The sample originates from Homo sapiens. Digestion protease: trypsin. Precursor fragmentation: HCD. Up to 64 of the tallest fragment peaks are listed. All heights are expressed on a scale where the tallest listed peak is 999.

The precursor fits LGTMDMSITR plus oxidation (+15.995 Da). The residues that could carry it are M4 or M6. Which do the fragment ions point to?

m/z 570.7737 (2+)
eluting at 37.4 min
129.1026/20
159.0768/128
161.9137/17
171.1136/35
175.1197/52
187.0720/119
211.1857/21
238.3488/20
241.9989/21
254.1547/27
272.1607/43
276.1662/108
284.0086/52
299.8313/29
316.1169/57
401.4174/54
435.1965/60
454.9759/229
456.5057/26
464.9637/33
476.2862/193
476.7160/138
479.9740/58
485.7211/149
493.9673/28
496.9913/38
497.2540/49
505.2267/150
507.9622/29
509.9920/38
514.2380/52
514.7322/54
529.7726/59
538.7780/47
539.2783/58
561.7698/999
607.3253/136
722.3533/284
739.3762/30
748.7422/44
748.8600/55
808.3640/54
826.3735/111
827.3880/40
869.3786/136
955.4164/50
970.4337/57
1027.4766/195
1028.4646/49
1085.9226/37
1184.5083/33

The modification is located at M4, i.e. LGTM(ox)DMSITR. y(5) at 607.3253 and y(6) at 722.3533 can be explained by M4 but not by M6.

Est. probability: 0.99
Assignments: 561.77 precursor-H2O^2; 722.35 y(6); 476.29 y(4); 505.23 y(9)-H2O^2; 485.72 y(8)^2; 476.72 y(8)-H2O^2; 869.38 y(7); 607.33 y(5); 159.08 GT internal; 276.17 y(2); 435.20 y(7)^2; 539.28 precursor-CH4SO^2 13C; 970.43 y(8); 514.24 y(9)^2; 175.12 y(1); 538.78 precursor-CH4SO^2; 272.16 b(3); 171.11 b(2); 254.15 b(3)-H2O